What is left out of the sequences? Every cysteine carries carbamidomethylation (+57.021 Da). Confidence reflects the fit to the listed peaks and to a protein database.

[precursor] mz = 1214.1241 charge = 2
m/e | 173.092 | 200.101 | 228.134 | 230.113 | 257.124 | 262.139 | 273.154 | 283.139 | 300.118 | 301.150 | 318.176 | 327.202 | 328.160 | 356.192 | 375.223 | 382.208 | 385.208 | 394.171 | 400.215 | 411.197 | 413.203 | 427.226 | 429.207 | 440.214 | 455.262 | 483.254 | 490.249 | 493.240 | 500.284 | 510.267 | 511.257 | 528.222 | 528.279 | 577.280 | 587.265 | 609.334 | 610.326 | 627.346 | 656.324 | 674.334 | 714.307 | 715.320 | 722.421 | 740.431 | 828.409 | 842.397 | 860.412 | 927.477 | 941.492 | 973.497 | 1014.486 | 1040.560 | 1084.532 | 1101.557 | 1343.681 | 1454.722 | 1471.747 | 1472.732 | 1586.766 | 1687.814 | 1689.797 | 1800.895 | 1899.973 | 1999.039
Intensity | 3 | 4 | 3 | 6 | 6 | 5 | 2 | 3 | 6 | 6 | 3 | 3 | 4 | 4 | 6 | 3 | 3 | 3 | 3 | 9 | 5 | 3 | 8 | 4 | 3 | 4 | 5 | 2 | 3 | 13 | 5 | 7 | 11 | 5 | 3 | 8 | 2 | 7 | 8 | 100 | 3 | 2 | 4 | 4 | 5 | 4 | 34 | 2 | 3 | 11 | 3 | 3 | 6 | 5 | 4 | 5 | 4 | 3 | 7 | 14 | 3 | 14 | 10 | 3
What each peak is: 262.139: y2 +DK, 375.223: y3 +L, 490.249: y4 +D, 577.280: y5 +S, 674.334: y6 +P, 860.412: y7 +W, 973.497: y8 +L, 1101.557: y9 +Q, 1343.681: y11 +EL, 1471.747: y12 +Q, 1586.766: y13 +D, 1687.814: y14 +T, 1800.895: y15 +L, 1899.973: y16 +V, 1999.039: y17 +V, 173.092: b2 +TA, 230.113: b3 +G, 301.150: b4 +A, 429.207: b5 +Q, 528.279: b6 +V, 627.346: b7 +V, 740.431: b8 +L, 656.324: y6-H2O, 842.397: y7-H2O, 1084.532: y9-NH3, 283.139: b4-H2O, 411.197: b5-H2O, 510.267: b6-H2O, 609.334: b7-H2O, 722.421: b8-H2O, 273.154: a4, 500.284: a6, 200.101: int AQ, 228.134: int QV, 257.124: int GAQ, 300.118: int PSD, 327.202: int QVV, 328.160: int AGAQ, 356.192: int GAQV, 413.203: int PSDL
Candidate peptides:
1. TAGAQVVLTDQELQLWPSDLDK [0.99]
Chemical formula: C107H171N27O37
Theoretical neutral mass: 2426.2329 Da
Error: +0.3 ppm
Explained intensity: 82%
Bonds covered: 18 of 21
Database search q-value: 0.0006
From protein: 2',3'-cyclic-nucleotide 3'-phosphodiesterase (Cnp, P16330)
Position in protein: 294-315
Order not shown by the fragments: T1-A2, E12-L13, D21-K22

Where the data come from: The analysed material came from Mus musculus. Experimental condition: genotype: wild type. Digestion enzyme: trypsin. The instrument in this experiment was Q Exactive Plus; ions were fragmented by HCD.